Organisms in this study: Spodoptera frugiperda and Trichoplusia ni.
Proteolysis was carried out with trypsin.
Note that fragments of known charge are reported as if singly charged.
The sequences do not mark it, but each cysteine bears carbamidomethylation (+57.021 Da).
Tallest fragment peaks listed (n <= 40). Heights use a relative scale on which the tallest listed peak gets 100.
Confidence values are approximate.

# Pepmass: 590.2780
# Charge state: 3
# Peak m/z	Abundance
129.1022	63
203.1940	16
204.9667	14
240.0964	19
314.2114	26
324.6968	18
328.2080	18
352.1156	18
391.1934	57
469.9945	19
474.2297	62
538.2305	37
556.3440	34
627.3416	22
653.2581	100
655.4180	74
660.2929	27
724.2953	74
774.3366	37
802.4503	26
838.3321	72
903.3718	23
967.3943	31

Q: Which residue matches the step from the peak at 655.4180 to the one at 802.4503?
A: gap=147.0323; residue=methionine (M) with oxidation; residue mass=147.0354

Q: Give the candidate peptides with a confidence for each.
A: KKVEAVM[Oxidation]ENADM[Oxidation]SER (firm)

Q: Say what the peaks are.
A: 391.19 y3, 538.23 y4, 653.26 y5, 724.30 y6, 838.33 y7, 129.10 b2²⁺, 556.34 b5, 655.42 b6, 328.21 b6²⁺, 802.45 b7, 474.23 y4-CH4SO, 660.29 y6-CH4SO, 774.34 y7-CH4SO

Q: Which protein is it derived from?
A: Putative rRNA methyltransferase (LOC118266731, A0A2H1VBU3, Spodoptera frugiperda), residues 743 to 757 (shared; other genes: 1).